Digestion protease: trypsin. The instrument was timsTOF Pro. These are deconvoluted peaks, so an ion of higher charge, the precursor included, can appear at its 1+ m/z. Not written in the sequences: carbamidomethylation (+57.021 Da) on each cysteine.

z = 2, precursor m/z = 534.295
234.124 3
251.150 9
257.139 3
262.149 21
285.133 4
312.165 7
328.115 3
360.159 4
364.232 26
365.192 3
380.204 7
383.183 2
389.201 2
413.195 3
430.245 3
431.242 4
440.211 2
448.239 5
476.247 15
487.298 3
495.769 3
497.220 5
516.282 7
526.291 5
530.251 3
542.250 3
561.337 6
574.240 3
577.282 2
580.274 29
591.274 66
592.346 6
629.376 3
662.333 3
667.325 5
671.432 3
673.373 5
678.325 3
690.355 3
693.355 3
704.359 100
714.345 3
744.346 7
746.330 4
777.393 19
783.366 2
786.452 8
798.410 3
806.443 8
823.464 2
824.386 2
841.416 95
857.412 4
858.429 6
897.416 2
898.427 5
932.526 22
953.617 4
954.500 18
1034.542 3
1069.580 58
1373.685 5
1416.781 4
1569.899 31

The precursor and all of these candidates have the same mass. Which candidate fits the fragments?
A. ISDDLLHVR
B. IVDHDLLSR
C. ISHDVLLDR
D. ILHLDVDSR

D, which is ILHLDVDSR. Number of matched b and y ions: 1 for A, 5 for B, 1 for C and 9 for D.

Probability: 99%
Peak annotations: internal LH (251.150), y2 (262.149), b3 (364.232), y4 (476.247), y5-NH3 (574.240), y5 (591.274), b5 (592.346), y6 (704.359), b7 (806.443), y7-NH3 (824.386), y7 (841.416), y8 (954.500)